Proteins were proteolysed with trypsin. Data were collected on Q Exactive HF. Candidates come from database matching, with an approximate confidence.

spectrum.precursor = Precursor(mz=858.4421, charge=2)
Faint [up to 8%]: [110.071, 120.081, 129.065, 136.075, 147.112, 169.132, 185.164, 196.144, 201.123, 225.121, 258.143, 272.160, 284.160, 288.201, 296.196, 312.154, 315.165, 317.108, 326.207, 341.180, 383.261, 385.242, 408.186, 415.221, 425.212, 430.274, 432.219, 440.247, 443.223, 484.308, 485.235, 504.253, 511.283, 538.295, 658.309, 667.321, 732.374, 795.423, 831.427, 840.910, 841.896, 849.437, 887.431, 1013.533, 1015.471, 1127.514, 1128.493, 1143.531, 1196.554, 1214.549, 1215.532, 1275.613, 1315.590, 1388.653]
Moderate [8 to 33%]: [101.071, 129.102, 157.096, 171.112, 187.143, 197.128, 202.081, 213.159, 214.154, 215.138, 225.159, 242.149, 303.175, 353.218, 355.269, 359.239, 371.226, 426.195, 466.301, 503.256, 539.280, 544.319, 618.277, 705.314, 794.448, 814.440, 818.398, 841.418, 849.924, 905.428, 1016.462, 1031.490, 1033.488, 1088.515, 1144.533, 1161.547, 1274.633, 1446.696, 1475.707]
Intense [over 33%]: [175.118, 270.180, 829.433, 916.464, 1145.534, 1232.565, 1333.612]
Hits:
  IGVLTSGGDSPGMNAAIR (confident, 99%)
PTMs: none
Molecular formula: C71H122N22O25S
Theoretical neutral mass: 1714.8672 Da
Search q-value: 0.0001
Measured neutral mass: 1714.870 Da
Interpreted peaks: 175.12 [y1], 288.20 [y2], 359.24 [y3], 430.27 [y4], 544.32 [y5], 732.37 [y7], 829.43 [y8], 916.46 [y9], 1031.49 [y10], 1088.52 [y11], 1145.53 [y12], 1232.57 [y13], 1333.61 [y14], 1446.70 [y15], 171.11 [b2], 270.18 [b3], 383.26 [b4], 484.31 [b5], 1127.51 [y12-H2O], 1214.55 [y13-H2O], 1215.53 [y13-NH3], 1315.59 [y14-H2O], 658.31 [y14-H2O^2], 466.30 [b5-H2O], 355.27 [a4], 849.44 [prec-H2O^2], 849.92 [prec-NH3^2], 129.10 [internal-GV-CO], 157.10 [internal-GV], 185.16 [internal-VL-CO], 187.14 [internal-LT-CO], 197.13 [internal-LT-H2O], 202.08 [internal-SGG], 213.16 [internal-VL], 215.14 [internal-LT], 317.11 [internal-SGGD], 371.23 [internal-GVLT]